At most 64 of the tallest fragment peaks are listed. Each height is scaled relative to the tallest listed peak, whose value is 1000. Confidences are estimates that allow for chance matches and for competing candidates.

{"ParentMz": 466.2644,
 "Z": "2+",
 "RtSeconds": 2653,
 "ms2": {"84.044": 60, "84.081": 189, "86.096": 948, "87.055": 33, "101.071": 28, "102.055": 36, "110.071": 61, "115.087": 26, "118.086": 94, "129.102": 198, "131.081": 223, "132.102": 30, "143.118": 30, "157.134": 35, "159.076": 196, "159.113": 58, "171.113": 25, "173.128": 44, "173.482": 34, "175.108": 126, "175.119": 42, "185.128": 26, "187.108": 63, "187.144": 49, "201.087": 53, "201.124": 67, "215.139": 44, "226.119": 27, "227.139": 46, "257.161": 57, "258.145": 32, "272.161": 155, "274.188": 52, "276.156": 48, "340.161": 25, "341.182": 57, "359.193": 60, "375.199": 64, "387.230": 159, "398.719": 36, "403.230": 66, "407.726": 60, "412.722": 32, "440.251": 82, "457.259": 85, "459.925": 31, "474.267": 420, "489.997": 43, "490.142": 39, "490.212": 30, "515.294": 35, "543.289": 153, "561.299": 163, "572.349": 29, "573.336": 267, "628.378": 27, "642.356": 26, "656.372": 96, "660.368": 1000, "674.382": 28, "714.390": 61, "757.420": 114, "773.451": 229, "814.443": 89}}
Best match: SAISVAERV
Assignment confidence: near certain, 99%
Modifications: none
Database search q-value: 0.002
Order taken from the database: S1-A2
Ions assigned:
imm(E-H2O) 84.044
imm(L/I) 86.096
imm(E) 102.055
y1 118.086
a2 131.081
internal VA-CO 143.118
internal AI-CO 157.134
b2 159.076
internal SV-CO 159.113
internal VA 171.113
internal IS-CO 173.128
internal AI 185.128
internal SV 187.108
internal AE 201.087
internal IS 201.124
y2-NH3 257.161
internal SVA 258.145
b3 272.161
y2 274.188
b4-H2O 341.182
b4 359.193
y7^2 387.230
b8-H2O^2 398.719
y3 403.230
b8^2 407.726
b5-H2O 440.251
parent-H2O^2 457.259
y4 474.267
y5 573.336
y6-H2O 642.356
y6 660.368
y7 773.451
b8 814.443

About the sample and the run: Organism(s): Homo sapiens. Sample conditions: run type: fraction series; strain: SK-N-MC expressing HLA-A*02:01; material: cells; health: Ewing sarcoma; treatment: interferon gamma; dose: 100 IU/mL; time: 24 h; extract: HLA class I peptides (bb7.2 immunoprecipitation); fraction: 6. Protease digestion: not performed. MS/MS on Orbitrap Fusion, fragmentation by HCD.